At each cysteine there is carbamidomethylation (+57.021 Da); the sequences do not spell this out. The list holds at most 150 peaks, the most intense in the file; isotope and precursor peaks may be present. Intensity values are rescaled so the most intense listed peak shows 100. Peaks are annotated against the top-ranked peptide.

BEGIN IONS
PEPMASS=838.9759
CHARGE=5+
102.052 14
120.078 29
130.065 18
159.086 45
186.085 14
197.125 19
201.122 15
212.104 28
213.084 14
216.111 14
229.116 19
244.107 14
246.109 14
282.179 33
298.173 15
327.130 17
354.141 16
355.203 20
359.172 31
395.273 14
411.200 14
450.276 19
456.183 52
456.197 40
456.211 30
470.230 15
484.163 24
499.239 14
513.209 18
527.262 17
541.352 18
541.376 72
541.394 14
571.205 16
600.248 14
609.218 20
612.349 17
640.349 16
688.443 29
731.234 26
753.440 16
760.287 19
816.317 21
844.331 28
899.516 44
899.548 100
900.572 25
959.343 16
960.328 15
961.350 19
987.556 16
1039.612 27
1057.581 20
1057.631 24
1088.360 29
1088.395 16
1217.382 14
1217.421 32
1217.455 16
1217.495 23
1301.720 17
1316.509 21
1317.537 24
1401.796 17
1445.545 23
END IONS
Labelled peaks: 541.376 -> y5, 688.443 -> y6, 899.548 -> y8, 450.276 -> y8(2+), 1057.631 -> y10, 484.163 -> b4, 571.205 -> b5, 731.234 -> b6, 959.343 -> b8, 1088.360 -> b9, 1217.421 -> b10, 609.218 -> b10(2+), 1316.509 -> b11, 1445.545 -> b12, 844.331 -> b15(2+), 1039.612 -> y10-H2O, 327.130 -> a3, 212.104 -> int GPG, 355.203 -> int PVTG, 359.172 -> int PNF, 640.349 -> int PNFPAL
Sequence: GCHESCLDEEVEGQGFCSGPGWDPVTGWGTPNFPALLK
Estimated confidence: probable, 90%
Modifications: only the fixed ones
Elemental formula: C183H264N48O60S3
Monoisotopic mass: 4189.8245 Da
Mass error: +4.4 ppm
Intensity explained: 41%
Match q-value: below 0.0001
From protein: Tripeptidyl-peptidase 1 (TPP1, O14773)
Protein positions: 521-558
Protein's organism: Homo sapiens
Neutral mass: 4189.843 Da
Residues the ladder does not order: G1-E4, L7-D8, G13-G15, F16-W28, G29-T30, P31-N32, P34-K38

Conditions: Species: Homo sapiens. For digestion, trypsin was used. MS instrument: TripleTOF 5600.